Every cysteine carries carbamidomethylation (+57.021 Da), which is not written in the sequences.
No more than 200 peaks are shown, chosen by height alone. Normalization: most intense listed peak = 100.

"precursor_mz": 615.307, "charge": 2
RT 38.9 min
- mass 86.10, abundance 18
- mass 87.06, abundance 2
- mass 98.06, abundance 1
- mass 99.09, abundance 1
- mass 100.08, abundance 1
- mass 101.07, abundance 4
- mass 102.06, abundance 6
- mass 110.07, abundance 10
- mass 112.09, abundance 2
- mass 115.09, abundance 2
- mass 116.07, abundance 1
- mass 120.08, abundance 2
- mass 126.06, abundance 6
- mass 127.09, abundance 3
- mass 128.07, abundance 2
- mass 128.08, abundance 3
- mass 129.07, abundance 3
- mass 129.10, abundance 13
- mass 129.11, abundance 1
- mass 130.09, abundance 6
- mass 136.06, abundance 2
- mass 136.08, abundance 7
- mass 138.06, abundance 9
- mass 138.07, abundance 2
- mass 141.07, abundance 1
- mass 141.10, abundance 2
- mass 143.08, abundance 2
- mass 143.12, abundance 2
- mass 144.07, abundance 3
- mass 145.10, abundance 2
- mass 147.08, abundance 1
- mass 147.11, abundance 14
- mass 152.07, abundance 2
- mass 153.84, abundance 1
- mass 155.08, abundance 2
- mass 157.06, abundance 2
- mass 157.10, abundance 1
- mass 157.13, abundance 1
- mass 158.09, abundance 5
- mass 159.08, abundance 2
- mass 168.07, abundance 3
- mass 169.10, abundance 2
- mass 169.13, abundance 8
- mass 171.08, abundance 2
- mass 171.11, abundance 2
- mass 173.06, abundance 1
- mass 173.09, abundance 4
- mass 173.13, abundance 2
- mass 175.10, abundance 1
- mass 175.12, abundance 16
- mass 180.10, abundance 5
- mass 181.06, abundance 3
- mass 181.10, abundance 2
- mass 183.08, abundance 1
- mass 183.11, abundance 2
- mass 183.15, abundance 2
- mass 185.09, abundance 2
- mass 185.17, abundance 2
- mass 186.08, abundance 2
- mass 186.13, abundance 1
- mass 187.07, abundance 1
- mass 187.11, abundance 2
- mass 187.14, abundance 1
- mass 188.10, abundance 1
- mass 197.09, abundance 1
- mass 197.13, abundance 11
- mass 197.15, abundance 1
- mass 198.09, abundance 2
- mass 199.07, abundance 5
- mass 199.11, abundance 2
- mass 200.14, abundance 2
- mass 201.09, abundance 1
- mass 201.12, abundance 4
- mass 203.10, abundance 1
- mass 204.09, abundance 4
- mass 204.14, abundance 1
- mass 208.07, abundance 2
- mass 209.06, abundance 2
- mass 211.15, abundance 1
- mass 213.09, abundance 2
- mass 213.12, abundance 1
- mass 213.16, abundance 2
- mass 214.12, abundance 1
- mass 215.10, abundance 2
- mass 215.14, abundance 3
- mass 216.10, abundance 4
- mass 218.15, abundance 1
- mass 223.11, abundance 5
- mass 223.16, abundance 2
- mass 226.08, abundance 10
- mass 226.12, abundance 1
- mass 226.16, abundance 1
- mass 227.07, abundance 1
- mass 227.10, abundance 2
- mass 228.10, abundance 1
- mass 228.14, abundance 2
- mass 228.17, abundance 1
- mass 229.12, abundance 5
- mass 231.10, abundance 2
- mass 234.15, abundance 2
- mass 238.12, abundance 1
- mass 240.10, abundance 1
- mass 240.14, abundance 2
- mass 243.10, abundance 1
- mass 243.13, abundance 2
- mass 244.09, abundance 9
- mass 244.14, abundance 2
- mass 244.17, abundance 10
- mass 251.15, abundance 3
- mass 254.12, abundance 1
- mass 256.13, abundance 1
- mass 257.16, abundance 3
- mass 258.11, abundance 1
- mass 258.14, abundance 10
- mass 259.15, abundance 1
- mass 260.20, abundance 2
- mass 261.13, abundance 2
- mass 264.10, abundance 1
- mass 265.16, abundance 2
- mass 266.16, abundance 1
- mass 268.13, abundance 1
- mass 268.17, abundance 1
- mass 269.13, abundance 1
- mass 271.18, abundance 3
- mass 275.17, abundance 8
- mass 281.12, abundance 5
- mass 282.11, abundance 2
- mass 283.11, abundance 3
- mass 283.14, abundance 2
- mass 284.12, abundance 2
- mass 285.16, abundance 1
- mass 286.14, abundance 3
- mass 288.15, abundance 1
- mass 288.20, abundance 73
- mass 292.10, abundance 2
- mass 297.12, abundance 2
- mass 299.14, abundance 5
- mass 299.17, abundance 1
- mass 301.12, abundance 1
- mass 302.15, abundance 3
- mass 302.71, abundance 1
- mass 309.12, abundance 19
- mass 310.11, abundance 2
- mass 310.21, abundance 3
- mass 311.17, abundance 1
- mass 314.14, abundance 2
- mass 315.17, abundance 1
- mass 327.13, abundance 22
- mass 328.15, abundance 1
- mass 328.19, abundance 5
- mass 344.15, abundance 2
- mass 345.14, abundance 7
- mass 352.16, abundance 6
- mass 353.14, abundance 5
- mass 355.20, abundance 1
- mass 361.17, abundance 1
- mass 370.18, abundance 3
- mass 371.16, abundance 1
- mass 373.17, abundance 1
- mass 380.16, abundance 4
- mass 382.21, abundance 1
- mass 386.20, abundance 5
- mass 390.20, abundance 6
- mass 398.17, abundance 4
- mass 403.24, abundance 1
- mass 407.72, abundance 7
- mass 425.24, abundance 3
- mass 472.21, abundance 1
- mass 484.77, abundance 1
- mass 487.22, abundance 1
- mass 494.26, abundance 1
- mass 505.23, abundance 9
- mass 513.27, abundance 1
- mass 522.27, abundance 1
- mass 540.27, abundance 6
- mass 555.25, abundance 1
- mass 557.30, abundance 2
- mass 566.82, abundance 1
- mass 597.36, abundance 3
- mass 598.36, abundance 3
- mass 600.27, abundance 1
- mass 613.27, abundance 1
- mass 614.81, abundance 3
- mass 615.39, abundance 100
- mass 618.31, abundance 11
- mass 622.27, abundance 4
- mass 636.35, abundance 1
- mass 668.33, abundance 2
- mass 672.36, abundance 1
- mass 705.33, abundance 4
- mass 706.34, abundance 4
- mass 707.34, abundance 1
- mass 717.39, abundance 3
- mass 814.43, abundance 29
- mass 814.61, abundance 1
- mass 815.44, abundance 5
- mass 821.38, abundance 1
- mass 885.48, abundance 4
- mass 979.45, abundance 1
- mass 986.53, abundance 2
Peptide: ENTAPVIDDQK (confidence 99%)
Modifications: none; Elemental formula: C51H84N14O21; Monoisotopic mass: 1228.5935 Da; Intensity explained: 28%; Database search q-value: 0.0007; Precursor neutral mass: 1228.599 Da; Order taken from the database: E1-N2, P5-V6
Explained peaks: 86.10 imm. L/I, 87.06 imm. N, 101.07 imm. Q, 102.06 a1+, 129.10 y1-H2O+, 130.09 y1-NH3+, 147.11 y1+, 216.10 a2+, 226.08 b2-H2O+, 227.07 b2-NH3+, 244.09 b2+, 257.16 y2-H2O+, 258.14 y2-NH3+, 259.15 y2-NH3+ iso1, 268.17 int. APV, 275.17 y2+, 310.21 int. PVI, 327.13 b3-H2O+, 328.19 int. VID, 345.14 b3+, 373.17 y3-NH3+, 390.20 y3+, 398.17 b4-H2O+, 407.72 y7++, 472.21 int. IDDQ, 505.23 y4+, 540.27 int. PVIDD, 618.31 y5+, 814.43 y7+, 815.44 y7+ iso1

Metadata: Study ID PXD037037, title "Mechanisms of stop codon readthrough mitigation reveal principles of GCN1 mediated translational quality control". The study covers Caenorhabditis elegans and Homo sapiens. The enzyme used for digestion was trypsin. Fragment spectra were generated by HCD and measured on Q Exactive HF.